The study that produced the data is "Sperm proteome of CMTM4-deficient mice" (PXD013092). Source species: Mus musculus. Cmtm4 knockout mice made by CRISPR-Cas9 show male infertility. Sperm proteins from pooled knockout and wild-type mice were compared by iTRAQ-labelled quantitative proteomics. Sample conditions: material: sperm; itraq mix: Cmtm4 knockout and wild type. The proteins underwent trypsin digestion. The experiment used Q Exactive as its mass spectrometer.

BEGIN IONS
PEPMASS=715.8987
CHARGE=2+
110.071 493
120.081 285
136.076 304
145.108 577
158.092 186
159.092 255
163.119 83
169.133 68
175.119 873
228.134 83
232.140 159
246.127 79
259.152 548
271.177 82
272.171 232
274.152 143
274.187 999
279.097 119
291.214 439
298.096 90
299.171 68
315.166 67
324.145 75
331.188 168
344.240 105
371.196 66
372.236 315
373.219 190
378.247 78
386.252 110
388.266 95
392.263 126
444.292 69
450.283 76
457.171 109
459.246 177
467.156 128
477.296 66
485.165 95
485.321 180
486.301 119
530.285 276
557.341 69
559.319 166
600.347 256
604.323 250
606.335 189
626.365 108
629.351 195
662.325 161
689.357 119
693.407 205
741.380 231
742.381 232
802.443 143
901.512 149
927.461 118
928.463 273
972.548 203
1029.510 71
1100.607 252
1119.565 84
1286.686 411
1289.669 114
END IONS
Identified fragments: 274.187 (y2); 175.119 (y1); 145.108 (tag ion); 530.285 (b3); 159.092 (imm W); 1100.607 (y10); 972.548 (y9); 629.351 (b4); 158.092 (y1-NH3); 459.246 (b2); 331.188 (b1); 901.512 (y8); 802.443 (y7); 689.357 (y6); 299.171 (int. QAV)
Best candidate: (itraq4)-WQAVLAQTDVR (0.99)
Monoisotopic mass: 1429.7799 Da; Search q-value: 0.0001; Protein: Plectin (Plec, Q9QXS1); Neutral mass: 1429.783 Da; Order not fixed by the main ion series: A6-D9